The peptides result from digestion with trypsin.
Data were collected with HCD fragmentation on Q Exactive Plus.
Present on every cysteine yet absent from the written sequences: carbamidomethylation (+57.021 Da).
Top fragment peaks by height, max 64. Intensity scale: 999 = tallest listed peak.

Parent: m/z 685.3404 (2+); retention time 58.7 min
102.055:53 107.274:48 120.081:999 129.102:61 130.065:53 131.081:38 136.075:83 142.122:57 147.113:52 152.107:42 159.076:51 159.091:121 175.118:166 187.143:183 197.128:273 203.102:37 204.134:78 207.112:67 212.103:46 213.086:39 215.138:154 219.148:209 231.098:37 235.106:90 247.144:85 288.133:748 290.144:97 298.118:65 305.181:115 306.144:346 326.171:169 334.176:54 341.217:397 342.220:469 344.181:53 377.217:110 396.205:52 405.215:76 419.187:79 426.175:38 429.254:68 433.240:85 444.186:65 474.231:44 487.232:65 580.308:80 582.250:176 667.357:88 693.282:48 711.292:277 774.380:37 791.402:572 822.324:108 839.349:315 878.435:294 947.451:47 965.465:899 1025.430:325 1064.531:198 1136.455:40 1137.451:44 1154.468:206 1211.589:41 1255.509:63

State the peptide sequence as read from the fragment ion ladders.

At charge 2+, a precursor m/z of 685.3404 gives a neutral mass of 1368.666 Da.

We read the y series from the C-terminus, starting from water plus a proton (19.018):
y1 147.113: +128.095 = K
y2 204.134: +57.021 = G
y3 305.181: +101.047 = T
y4 433.240: +128.059 = Q
y5 580.308: +147.068 = F
y7 791.402: +211.094 = a gap that may be N + P (this step gives no order)
y8 878.435: +87.033 = S
y9 965.465: +87.030 = S
y10 1064.531: +99.066 = V
Beyond the last y ion, up to the whole peptide (MH+): 305.14 = an open gap

b ions read from the N-terminal end; the starting point is a proton (1.007):
b2 159.076: +158.069 = a gap that may be A + S, or G + T (this step gives no order)
b3 306.144: +147.068 = F
b4 405.215: +99.071 = V

From these steps alone: [158.069 Da]FVSS[211.094 Da]FQTGK.

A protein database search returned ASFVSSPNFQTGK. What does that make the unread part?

AS accounts for the 158.069 gap (calc. 158.069).
PN accounts for the 211.094 gap (calc. 211.096).
Total: 1368.667 Da calculated, 1368.666 Da from the precursor.

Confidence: 99%
Ion assignments: 120.08 = imm. F, 965.47 = y(9), 288.13 = b(3)-H2O, 791.40 = y(7), 306.14 = b(3), 878.44 = y(8), 219.15 = internal FV-CO, 1064.53 = y(10), 305.18 = y(3), 377.22 = a(4), 235.11 = internal SF, 433.24 = y(4), 247.14 = internal FV, 580.31 = y(5), 204.13 = y(2), 405.22 = b(4), 207.11 = internal SF-CO, 487.23 = internal PNFQ, 129.10 = y(1)-H2O, 334.18 = internal SFV, 396.21 = y(7)++, 147.11 = y(1), 159.08 = b(2), 947.45 = y(9)-H2O, 212.10 = internal PN, 474.23 = b(5)-H2O, 131.08 = a(2), 774.38 = y(7)-NH3
Likely also present: LTEWQEYEDR/2 at m/z 684.81, with 175.12 = y(1), 215.14 = b(2), 290.14 = y(2), 344.18 = b(3), 419.19 = y(3), 582.25 = y(4), 711.29 = y(5), 839.35 = y(6), 1025.43 = y(7), 1154.47 = y(8)